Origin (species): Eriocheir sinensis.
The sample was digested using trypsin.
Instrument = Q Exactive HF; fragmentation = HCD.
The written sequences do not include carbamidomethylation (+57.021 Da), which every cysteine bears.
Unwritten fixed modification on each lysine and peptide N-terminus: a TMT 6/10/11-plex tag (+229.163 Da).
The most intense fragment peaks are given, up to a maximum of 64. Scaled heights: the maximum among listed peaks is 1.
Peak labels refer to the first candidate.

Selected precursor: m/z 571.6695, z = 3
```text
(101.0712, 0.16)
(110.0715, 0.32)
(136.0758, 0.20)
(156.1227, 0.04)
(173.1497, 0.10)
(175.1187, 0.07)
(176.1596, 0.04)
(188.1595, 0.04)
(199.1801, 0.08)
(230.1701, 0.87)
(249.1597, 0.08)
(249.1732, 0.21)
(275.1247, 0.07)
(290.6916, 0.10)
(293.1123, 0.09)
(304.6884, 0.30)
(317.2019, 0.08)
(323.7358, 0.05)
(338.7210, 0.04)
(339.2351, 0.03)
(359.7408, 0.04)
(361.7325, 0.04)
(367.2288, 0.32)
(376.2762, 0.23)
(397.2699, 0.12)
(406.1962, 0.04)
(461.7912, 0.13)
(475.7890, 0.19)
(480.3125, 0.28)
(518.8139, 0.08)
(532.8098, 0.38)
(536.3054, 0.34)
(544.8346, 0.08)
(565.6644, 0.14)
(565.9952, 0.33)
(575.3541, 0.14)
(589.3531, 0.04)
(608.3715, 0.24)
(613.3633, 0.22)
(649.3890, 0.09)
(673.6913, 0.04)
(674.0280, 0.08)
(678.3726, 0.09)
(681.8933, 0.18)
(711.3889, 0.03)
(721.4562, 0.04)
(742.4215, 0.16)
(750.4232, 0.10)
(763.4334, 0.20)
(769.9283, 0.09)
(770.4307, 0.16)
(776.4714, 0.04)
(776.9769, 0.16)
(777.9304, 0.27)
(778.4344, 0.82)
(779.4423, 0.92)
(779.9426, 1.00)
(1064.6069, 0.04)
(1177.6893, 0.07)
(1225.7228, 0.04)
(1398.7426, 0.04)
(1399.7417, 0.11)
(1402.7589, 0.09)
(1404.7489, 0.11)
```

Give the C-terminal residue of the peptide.
Lysine, K.

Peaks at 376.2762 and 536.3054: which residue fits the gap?
Between the peaks lies a gap of 160.0292, matching cysteine (C) with carbamidomethylation, for which the residue mass is 160.0306.

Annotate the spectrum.
376.2762 -> y(1)+ +K | 536.3054 -> y(2)+ +C | 649.3890 -> y(3)+ +L | 763.4334 -> y(4)+ +N | 317.2019 -> b(1)+ +S | 475.7890 -> b(4)++ +KFE | 1064.6069 -> b(5)+ +N | 532.8098 -> b(5)++ | 1177.6893 -> b(6)+ +L | 589.3531 -> b(6)++ | 565.6644 -> precursor-H2O+++ | 565.9952 -> precursor-NH3+++ | 230.1701 -> whole tag

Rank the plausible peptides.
{"SKFENLCK": "98%"}

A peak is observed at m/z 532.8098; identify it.
The annotation at m/z 532.8098 is b(5)++, which stands for the first 5 residues (SKFEN), charge 2+.

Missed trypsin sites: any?
The chain stayed uncut after K2, which makes 1.